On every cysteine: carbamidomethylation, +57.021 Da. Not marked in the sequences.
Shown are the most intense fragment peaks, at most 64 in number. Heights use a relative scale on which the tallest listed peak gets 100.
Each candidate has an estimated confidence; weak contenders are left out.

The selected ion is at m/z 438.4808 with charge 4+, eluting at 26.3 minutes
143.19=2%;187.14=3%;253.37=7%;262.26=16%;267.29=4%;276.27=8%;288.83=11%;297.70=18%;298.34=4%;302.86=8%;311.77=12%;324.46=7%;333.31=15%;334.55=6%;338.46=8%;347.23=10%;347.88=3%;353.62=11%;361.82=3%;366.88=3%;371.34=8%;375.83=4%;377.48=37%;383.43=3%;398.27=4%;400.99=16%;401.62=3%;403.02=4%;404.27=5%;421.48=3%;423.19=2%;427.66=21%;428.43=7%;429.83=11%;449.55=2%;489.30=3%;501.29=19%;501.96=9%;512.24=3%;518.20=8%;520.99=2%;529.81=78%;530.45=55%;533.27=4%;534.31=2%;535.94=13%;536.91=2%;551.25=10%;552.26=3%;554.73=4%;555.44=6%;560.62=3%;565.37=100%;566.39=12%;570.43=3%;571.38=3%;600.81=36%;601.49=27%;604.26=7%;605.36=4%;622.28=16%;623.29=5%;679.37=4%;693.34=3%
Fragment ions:
  489.30 y(5)
  427.66 y(8)²⁺ +LHD
  501.29 y(9)²⁺ +F
  529.81 y(10)²⁺ +G
  353.62 y(10)³⁺
  565.37 y(11)²⁺ +A
  377.48 y(11)³⁺
  600.81 y(12)²⁺ +A
  400.99 y(12)³⁺
  551.25 b(5)
  276.27 b(5)²⁺
  622.28 b(6) +A
  311.77 b(6)²⁺
  693.34 b(7) +A
  347.23 b(7)²⁺
  552.26 b(5) iso1
  623.29 b(6) iso1
Candidate: AQHTLAAGFLHDGGSIR (near certain)
PTMs: none | Monoisotopic mass: 1749.8911 Da | Error: +1.7 ppm | Matched intensity: 53% | Neutral mass: 1749.894 Da | Order taken from the database: A1-L5, L10-D12, G13-R17

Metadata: Organism of origin: Eubacterium limosum. Proteolysis was carried out with trypsin. Tandem mass spectra were obtained on Orbitrap Fusion. Low-resolution MS/MS; allow 0.5 m/z on fragment masses.